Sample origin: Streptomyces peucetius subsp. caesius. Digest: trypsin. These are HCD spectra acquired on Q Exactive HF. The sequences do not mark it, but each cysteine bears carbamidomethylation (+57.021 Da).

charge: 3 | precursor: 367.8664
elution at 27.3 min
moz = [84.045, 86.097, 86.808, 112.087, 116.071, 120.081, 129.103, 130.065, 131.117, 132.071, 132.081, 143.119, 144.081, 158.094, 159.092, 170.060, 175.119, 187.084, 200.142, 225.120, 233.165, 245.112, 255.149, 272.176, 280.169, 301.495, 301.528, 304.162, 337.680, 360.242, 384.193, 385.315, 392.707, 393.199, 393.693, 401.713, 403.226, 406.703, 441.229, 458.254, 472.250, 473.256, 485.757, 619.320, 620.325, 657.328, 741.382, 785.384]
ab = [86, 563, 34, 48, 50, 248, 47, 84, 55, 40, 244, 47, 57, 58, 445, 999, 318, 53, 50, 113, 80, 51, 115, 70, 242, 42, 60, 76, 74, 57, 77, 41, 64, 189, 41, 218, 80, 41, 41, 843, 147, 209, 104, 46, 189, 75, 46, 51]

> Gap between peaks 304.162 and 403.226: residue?
The residue mass of valine (V) is 99.068, which matches the gap of 99.064.

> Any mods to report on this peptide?
No, none to report.

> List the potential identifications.
WLQDRVER [0.99]

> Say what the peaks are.
* 458.254 = y7²⁺
* 86.097 = L/I immonium
* 159.092 = W immonium
* 175.119 = y1
* 280.169 = y4²⁺
* 401.713 = y6²⁺
* 393.199 = y6-NH3²⁺
* 84.045 = E-H2O immonium
* 403.226 = y3
* 304.162 = y2
* 657.328 = y5-NH3
* 337.680 = y5²⁺
* 272.176 = a2
* 392.707 = y6-H2O²⁺
* 158.094 = y1-NH3
* 785.384 = y6-NH3
* 112.087 = R-NH3 immonium

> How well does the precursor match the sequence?
Computed m/z 367.8648, giving +4.2 ppm error.